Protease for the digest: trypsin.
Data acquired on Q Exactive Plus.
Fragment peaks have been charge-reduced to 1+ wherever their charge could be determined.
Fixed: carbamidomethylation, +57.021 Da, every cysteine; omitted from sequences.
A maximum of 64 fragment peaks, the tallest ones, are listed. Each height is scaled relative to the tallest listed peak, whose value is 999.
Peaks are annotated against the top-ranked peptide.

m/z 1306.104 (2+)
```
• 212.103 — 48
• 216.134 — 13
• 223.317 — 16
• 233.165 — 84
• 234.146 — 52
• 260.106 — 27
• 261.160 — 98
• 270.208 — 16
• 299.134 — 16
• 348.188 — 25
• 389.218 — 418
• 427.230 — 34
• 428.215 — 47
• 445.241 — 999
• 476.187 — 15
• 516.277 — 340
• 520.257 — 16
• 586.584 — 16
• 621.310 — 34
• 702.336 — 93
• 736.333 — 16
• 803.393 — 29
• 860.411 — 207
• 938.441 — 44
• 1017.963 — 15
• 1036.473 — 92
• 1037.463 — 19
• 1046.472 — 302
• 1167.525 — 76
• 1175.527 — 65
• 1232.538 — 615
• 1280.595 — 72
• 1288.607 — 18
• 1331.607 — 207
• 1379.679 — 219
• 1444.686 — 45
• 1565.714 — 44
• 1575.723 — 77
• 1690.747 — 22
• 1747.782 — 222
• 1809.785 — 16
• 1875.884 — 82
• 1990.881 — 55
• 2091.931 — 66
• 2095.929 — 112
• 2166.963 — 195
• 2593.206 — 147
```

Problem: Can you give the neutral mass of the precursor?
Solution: Using (m/z − 1.00728) × 2, the mass is 2610.193 Da.

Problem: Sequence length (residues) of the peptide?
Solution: Peptide length = 25 residues.

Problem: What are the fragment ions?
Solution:
445.241  y(4)+
1232.538  y(13)+
389.218  b(3)+
516.277  y(5)+
1046.472  y(11)+
1747.782  y(18)+
1379.679  b(12)+
860.411  y(9)+
1331.607  y(14)+
2166.963  b(21)+
2095.929  b(20)+
261.160  b(2)+
702.336  y(7)+
1036.473  b(9)+
233.165  a(2)+
1875.884  y(19)+
1575.723  y(16)+
1167.525  b(10)+
1280.595  b(11)+
2091.931  y(21)+
1175.527  y(12)+
1990.881  y(20)+
234.146  y(2)+
212.103  int. PN
428.215  y(4)-NH3+
1444.686  y(15)+
1565.714  b(14)+
938.441  y(19)++
427.230  y(4)-H2O+
621.310  b(5)+
803.393  y(8)+
260.106  int. QM
348.188  y(3)+
1690.747  y(17)+
1037.463  y(21)-H2O++
520.257  b(4)+
736.333  b(6)+
299.134  int. PNS
216.134  y(2)-H2O+

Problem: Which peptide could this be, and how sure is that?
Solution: FIQMTDKGDMLVGEGEGTGEAPNSK
Confidence in the match: confident, 99%

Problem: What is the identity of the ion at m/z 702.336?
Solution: The peak at m/z 702.336 comes from y(7)+, that is, the last 7 residues (GEAPNSK), charge 1+.

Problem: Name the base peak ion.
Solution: The peak at m/z 445.241 is the ion y(4)+, which here means the last 4 residues (PNSK), charge 1+.